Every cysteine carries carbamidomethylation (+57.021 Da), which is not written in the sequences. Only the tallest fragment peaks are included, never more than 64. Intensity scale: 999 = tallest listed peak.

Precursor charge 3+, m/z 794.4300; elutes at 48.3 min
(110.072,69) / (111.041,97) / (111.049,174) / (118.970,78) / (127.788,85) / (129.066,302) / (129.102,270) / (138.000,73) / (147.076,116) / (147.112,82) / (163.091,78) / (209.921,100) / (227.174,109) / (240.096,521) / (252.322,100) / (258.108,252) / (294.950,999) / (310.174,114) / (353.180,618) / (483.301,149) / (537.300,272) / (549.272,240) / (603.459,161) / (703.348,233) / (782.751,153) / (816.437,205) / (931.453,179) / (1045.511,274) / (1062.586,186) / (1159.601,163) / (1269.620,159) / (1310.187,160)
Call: EQLLALKN[+0.9840]LAQLNDIHQQYK
Confidence in the match: likely, 65%
Close rivals: EQLLALKNLAQ[+0.9840]LNDIHQQYK, long shot, 20%; EQLLALKNLAQLN[+0.9840]DIHQQYK, long shot, 5%
Protein match: Coiled-coil domain-containing protein 134 (CCDC134, Q9H6E4) | Neutral mass: 2380.268 Da
Ions assigned (first sequence): b3-H2O 353.180; b2-H2O 240.096; y8 1045.511; b5-H2O 537.300; y1-H2O 129.102; b2 258.108; y4-NH3 549.272; y5 703.348; y6 816.437; y18(2+) 1062.586; y7 931.453; y10-NH3 1269.620; y2-NH3(2+) 147.076; y2 310.174; internal LL 227.174; y1 147.112; immonium H 110.072

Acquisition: The sample was obtained from Homo sapiens. Digestion protease: trypsin. The fragments were produced by HCD.